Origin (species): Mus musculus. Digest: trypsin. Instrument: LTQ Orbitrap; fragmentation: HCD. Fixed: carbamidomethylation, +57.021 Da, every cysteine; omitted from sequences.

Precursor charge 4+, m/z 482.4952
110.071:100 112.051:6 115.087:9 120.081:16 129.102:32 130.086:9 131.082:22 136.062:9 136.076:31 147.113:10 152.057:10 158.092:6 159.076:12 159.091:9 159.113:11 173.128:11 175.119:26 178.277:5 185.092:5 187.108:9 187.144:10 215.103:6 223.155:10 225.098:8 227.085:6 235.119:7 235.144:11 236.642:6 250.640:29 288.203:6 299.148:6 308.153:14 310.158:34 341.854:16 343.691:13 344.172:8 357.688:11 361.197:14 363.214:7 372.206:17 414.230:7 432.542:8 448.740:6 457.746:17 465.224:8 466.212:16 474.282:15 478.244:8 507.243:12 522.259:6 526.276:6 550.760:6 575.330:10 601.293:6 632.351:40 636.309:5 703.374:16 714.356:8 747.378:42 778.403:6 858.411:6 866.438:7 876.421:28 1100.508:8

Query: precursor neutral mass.
The value is 1925.952 Da, the product of (m/z − 1.00728) and 4.

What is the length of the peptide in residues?
16 residues in total.

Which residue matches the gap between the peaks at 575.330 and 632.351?
Gap 57.021: glycine (G), residue mass 57.021.

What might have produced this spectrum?
HKPHDVLSHEDGTLWR
Match confidence: confident, 99%

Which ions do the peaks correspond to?
* 110.071 = imm(H)
* 131.082 = internal-GT-CO
* 158.092 = y1-NH3
* 159.076 = internal-GT
* 159.091 = imm(W)
* 175.119 = y1
* 187.108 = internal-DV-CO
* 215.103 = internal-DV
* 225.098 = internal-SH
* 235.119 = internal-PH
* 250.640 = b4++
* 299.148 = b5-H2O++
* 308.153 = b5++
* 344.172 = y2-NH3
* 357.688 = b6++
* 361.197 = y2
* 363.214 = b3
* 414.230 = b7++
* 432.542 = b11+++
* 448.740 = b8-H2O++
* 457.746 = b8++
* 474.282 = y3
* 478.244 = internal-KPHD
* 507.243 = y8++
* 522.259 = y13+++
* 526.276 = b9++
* 550.760 = y9++
* 575.330 = y4
* 632.351 = y5
* 747.378 = y6
* 858.411 = y7-H2O
* 876.421 = y7
* 1100.508 = y9